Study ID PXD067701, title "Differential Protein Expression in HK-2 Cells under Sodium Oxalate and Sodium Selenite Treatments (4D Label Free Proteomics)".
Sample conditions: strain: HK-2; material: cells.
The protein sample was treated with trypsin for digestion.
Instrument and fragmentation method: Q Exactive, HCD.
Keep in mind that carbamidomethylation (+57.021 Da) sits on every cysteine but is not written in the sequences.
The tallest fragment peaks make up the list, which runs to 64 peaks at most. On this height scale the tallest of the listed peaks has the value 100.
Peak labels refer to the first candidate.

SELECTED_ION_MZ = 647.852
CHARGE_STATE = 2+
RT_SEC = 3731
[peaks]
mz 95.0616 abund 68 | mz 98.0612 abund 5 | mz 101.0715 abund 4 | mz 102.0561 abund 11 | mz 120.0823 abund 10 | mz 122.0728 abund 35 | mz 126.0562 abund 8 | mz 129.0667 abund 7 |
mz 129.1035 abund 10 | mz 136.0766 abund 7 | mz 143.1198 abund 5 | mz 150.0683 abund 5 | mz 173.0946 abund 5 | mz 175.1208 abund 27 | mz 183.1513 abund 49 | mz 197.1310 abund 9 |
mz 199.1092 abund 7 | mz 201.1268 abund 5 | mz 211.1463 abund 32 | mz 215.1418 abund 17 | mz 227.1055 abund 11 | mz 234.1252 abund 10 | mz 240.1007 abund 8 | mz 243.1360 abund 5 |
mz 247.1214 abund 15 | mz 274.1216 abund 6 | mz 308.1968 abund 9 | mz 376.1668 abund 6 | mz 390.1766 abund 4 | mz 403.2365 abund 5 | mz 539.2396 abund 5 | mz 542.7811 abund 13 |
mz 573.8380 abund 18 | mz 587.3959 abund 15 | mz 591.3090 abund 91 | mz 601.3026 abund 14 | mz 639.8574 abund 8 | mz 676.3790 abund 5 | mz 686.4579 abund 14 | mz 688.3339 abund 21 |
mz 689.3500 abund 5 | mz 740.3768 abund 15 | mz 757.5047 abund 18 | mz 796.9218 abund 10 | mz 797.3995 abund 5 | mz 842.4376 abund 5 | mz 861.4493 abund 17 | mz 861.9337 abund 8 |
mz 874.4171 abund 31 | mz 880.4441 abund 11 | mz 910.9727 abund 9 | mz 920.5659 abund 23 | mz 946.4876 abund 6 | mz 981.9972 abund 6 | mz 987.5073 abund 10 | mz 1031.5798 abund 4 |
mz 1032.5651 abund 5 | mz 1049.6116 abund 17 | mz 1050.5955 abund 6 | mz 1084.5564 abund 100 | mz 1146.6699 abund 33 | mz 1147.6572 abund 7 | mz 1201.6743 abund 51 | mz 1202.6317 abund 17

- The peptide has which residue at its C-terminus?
  Arginine, R.

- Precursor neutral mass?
  1293.689 Da, i.e. (m/z − 1.00728) × 2.

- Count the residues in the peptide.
  The peptide has 11 residues.

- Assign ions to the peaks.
  E immonium at 102.0561 | y(1)+ at 175.1208 | a(2)+ at 183.1513 | b(2)+ at 211.1463 | b(3)+ at 308.1968 | y(9)++ at 542.7811 | y(10)++ at 591.3090 | y(5)+ at 601.3026 | y(6)+ at 688.3339 | y(7)+ at 874.4171 | y(8)+ at 987.5073 | y(9)+ at 1084.5564

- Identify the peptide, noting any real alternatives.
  {"LPPLWSPEAER": 0.99}

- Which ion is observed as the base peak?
  The peak at m/z 1084.5564 comes from y(9)+, that is, the last 9 residues (PLWSPEAER), charge 1+.

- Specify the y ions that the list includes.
  y1, y5, y6, y7, y8, y9 and y10.

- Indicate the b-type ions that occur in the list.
  b2 and b3.

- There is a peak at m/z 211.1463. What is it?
  m/z 211.1463: b(2)+, the first 2 residues (LP), charge 1+.